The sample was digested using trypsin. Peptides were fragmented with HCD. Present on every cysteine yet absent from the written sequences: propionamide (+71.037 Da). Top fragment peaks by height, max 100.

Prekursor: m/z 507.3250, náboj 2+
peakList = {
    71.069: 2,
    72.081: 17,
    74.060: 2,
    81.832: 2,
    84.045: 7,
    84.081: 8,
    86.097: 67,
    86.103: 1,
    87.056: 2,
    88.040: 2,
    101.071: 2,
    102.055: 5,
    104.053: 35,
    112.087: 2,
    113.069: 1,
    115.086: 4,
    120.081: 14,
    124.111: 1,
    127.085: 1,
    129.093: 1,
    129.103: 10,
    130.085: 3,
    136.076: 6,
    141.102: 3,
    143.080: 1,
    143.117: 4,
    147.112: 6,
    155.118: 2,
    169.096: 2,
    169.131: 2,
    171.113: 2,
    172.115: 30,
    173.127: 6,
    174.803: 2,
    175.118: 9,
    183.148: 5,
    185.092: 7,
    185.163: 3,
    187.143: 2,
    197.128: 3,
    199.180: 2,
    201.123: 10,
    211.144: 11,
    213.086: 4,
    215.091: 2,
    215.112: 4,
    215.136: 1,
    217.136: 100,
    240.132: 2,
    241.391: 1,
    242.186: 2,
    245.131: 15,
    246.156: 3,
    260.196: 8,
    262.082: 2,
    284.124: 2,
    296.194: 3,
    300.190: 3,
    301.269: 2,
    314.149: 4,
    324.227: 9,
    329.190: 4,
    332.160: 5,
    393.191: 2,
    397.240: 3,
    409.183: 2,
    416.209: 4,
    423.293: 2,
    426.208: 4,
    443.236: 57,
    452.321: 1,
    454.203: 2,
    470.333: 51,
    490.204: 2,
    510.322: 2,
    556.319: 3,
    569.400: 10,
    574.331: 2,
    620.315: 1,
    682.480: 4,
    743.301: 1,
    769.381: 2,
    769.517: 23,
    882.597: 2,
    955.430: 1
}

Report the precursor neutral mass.
1012.635 Da, where the mass equals 2 times (m/z − 1.00728).

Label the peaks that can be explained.
- 147.112: y1
- 260.196: y2
- 470.333: y4
- 569.400: y5
- 682.480: y6
- 769.517: y7
- 882.597: y8
- 245.131: b2
- 332.160: b3
- 129.103: y1-H2O
- 130.085: y1-NH3
- 242.186: y2-H2O
- 452.321: y4-H2O
- 314.149: b3-H2O
- 217.136: a2
- 169.131: internal VP-CO
- 173.127: internal LS-CO
- 183.148: internal PL-CO
- 197.128: internal VP
- 201.123: internal LS
- 211.144: internal PL
- 300.190: internal SIV
- 324.227: internal PLL
- 397.240: internal SIVP
- 423.293: internal IVPL
- 72.081: immonium V
- 84.081: immonium K-NH3
- 86.097: immonium L/I
- 104.053: immonium M

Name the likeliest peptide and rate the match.
MLSIVPLLK
Reliability: high